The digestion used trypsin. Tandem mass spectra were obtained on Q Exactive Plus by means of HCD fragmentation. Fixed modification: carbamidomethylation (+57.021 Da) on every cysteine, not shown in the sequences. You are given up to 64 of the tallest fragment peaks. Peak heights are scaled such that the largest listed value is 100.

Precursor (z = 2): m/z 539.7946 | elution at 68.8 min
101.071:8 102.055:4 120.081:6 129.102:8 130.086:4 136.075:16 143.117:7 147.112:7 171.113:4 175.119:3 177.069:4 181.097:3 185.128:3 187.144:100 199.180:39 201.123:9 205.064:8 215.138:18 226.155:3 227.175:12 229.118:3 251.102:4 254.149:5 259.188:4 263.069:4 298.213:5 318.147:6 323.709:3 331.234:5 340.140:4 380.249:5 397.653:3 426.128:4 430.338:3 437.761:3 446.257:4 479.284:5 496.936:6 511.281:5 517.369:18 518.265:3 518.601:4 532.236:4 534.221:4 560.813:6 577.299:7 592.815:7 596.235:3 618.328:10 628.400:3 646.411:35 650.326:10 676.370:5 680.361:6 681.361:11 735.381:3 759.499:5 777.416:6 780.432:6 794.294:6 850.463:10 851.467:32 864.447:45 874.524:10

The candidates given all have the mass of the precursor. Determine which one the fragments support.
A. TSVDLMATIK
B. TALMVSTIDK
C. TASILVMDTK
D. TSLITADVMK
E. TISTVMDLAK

Answer: E (TISTVMDLAK).

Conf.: 99%
Peak identities: 129.102 [y1-H2O]; 130.086 [y1-NH3]; 147.112 [y1]; 187.144 [a2]; 201.123 [y2-NH3]; 215.138 [b2]; 331.234 [y3]; 446.257 [y4]; 577.299 [y5]; 676.370 [y6]; 777.416 [y7]; 864.447 [y8]